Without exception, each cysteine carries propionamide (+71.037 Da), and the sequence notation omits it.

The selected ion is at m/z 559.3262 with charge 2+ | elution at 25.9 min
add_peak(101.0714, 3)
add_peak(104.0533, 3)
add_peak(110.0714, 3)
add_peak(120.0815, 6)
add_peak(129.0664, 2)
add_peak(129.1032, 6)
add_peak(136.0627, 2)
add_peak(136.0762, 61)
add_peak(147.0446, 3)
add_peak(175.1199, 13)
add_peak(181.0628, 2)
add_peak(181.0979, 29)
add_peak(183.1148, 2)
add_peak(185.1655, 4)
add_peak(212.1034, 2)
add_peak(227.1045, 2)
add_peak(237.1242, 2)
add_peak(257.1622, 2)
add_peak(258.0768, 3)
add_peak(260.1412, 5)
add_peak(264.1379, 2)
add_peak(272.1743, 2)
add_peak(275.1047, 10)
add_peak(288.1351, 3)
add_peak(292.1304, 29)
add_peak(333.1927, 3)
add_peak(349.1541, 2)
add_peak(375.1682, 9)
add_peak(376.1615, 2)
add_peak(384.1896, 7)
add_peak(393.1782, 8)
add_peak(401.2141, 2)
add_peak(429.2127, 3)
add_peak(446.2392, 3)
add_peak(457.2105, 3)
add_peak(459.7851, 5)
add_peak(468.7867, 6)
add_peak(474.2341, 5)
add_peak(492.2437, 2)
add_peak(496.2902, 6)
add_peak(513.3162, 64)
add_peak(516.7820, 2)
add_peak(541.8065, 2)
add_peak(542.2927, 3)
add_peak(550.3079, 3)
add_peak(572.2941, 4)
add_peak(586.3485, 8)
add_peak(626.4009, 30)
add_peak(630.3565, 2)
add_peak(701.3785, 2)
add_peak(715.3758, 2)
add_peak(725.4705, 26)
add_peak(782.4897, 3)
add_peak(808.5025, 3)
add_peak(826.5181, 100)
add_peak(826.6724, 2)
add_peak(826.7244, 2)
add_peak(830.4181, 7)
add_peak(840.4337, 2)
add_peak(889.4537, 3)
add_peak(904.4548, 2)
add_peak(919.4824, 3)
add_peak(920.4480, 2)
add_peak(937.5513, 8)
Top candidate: YQTVIPAGIR
Conf.: near certain
Could also be: none
Modifications: none
Precursor error: +7.8 ppm
Intensity explained: 71%
Order not fixed by the main ion series: Y1-Q2, P6-I9
Peak labels:
ion	m/z
imm Q	101.0714
int(AG)	129.0664
imm Y	136.0762
y1	175.1199
y5++	257.1622
a2	264.1379
b2-NH3	275.1047
b2	292.1304
b3-H2O	375.1682
b3	393.1782
y9-H2O++	468.7867
b4-H2O	474.2341
b4	492.2437
y5-NH3	496.2902
y5	513.3162
y6	626.4009
y7	725.4705
y8-H2O	808.5025
y8	826.5181
y9-NH3	937.5513

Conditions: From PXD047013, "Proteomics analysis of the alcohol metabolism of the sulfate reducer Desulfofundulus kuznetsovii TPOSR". The sample was taken from Desulfofundulus sp. TPOSR. Recorded for this sample: strain: TPOSR (DSM 110707); genome: GCF_011393055.1; material: cells; treatment: lactate (20 mM) as electron donor; time: mid-exponential phase. The peptides come from proteins digested with trypsin. The spectra come from Orbitrap Exploris 480, and fragmentation was by HCD.